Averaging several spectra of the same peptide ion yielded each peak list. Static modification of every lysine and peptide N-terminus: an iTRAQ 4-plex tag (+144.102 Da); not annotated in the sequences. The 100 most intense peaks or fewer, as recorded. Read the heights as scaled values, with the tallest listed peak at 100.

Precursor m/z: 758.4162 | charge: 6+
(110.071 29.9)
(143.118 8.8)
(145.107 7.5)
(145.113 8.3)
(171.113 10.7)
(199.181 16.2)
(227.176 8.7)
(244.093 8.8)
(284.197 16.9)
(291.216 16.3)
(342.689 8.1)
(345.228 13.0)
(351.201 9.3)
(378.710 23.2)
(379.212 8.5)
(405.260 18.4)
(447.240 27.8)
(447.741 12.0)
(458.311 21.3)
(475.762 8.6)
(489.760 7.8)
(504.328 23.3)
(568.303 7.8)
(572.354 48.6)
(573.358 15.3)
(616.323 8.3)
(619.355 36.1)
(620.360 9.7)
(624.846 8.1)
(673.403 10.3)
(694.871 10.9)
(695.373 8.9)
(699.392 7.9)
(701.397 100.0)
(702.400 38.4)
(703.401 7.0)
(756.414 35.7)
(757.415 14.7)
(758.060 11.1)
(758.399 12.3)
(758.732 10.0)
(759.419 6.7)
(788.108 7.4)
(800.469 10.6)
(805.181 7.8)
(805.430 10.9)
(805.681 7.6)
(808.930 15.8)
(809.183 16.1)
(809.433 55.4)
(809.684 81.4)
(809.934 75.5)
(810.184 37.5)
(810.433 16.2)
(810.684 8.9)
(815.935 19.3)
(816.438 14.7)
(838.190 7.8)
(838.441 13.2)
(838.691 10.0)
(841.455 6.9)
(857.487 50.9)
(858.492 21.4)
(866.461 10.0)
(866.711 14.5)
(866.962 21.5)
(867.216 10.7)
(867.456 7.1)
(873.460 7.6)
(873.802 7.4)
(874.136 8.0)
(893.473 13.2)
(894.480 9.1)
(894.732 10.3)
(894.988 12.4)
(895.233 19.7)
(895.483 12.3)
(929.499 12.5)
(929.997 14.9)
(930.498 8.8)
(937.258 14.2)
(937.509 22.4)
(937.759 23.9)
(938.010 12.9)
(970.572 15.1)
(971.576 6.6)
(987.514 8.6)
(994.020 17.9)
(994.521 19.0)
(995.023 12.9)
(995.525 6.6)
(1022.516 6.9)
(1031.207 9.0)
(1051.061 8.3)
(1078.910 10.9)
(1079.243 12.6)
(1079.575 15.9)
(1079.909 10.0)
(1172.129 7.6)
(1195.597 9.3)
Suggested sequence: LSINEVGLLIDPMKDEELKELEINEILEHHDVNK
Match confidence: very high
PTMs: only the fixed ones
Bond coverage: 17 of 33
Source protein: Endoplasmic reticulum-resident calcium binding protein (ERC, Q8IIR7)
Location: 155-188
Peaks accounted for: H immonium (110.071); cleaved tag (145.107); internal GLL (284.197); y_1 (291.216); b_2 (345.228); y_5++ (378.710); y_5++ isotope (379.212); y_2 (405.260); y_6++ (447.240); y_6++ isotope (447.741); b_3 (458.311); y_3 (504.328); y_8++ (568.303); b_4 (572.354); b_4 isotope (573.358); internal DPMK (616.323); y_4 (619.355); y_4 isotope (620.360); y_9++ (624.846); a_5 (673.403); b_5 (701.397); b_5 isotope (702.400); b_5 2nd isotope (703.401); y_5 (756.414); y_5 isotope (757.415); b_6 (800.469); b_7 (857.487); b_7 isotope (858.492); y_6 (893.473); y_6 isotope (894.480); b_8 (970.572); b_8 isotope (971.576); y_7 (1022.516); y_23+++ (1078.910); y_23+++ isotope (1079.243); y_23+++ 2nd isotope (1079.575); y_23+++ 3rd isotope (1079.909)

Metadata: The biological source of the sample is Plasmodium falciparum. Fragmentation was done with HCD.